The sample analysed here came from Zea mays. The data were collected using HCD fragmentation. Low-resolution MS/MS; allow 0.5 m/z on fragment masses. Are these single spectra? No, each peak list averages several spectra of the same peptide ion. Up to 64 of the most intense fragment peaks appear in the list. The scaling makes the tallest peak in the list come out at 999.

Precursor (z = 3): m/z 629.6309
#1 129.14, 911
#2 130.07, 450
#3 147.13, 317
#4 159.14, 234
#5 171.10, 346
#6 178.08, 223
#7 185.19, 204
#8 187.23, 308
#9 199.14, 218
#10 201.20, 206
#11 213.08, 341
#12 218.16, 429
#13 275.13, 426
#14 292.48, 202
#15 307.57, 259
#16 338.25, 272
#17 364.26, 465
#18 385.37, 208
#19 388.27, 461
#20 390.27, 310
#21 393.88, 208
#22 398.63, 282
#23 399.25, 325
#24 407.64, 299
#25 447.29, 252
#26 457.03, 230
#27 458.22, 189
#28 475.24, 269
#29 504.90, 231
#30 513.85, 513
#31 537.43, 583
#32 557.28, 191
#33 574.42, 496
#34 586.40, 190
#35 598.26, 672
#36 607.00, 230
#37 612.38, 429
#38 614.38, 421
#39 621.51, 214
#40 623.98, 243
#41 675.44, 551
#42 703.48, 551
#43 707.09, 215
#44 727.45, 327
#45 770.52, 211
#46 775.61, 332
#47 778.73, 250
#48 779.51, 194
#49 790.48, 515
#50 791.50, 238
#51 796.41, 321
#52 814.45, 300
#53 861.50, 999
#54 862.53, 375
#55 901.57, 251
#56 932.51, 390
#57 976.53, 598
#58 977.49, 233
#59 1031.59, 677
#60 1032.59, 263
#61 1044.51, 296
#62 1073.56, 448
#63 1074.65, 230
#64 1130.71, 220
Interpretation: LSHHHDSPDADTWGLAK (near certain)
Modified residues: none
Theoretical neutral mass: 1885.8707 Da
Explained intensity: 57%
Bonds covered: 15 of 16
Fragment matches: 129.14 -> y1-H2O+, 147.13 -> y1+, 159.14 -> immonium W, 201.20 -> b2+, 218.16 -> y2+, 338.25 -> b3+, 364.26 -> b6++, 388.27 -> y4+, 407.64 -> b7++, 447.29 -> a4+ or b8-H2O++, 475.24 -> b4+, 504.90 -> b9-H2O++, 513.85 -> b9++, 537.43 -> y10++, 574.42 -> y5+, 607.00 -> b11++, 612.38 -> b5+, 623.98 -> precursor-H2O+++, 675.44 -> y6+, 707.09 -> y13++, 727.45 -> b6+, 775.61 -> y14++, 778.73 -> b14++, 790.48 -> y7+, 791.50 -> y7+ 13C, 796.41 -> b7-H2O+, 814.45 -> b7+, 861.50 -> y8+, 862.53 -> y8+ 13C, 976.53 -> y9+, 977.49 -> y9+ 13C, 1073.56 -> y10+, 1074.65 -> y10+ 13C